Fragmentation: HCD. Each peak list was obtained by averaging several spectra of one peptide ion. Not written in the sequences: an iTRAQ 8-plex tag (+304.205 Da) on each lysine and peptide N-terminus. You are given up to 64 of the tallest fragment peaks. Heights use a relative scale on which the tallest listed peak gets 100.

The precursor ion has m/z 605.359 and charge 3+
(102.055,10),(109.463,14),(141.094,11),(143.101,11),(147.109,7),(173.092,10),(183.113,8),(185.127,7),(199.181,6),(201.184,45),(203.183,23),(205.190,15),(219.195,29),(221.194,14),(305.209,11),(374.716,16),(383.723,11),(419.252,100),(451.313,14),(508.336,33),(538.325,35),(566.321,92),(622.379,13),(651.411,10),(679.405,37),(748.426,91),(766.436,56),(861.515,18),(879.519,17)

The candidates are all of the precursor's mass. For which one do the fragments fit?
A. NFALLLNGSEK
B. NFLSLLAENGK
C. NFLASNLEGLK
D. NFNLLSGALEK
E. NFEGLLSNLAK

B fits best. Matched b and y ions by option: 3 for A, 8 for B, 4 for C, 3 for D and 3 for E.

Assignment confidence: near certain, 99%
What each peak is:
- immonium E, 102.055
- int. LA, 185.127
- intact tag, 305.209
- b(1), 419.252
- y(1), 451.313
- y(2), 508.336
- a(2), 538.325
- b(2), 566.321
- y(3), 622.379
- a(3), 651.411
- b(3), 679.405
- b(4)-H2O, 748.426
- b(4), 766.436
- b(5)-H2O, 861.515
- b(5), 879.519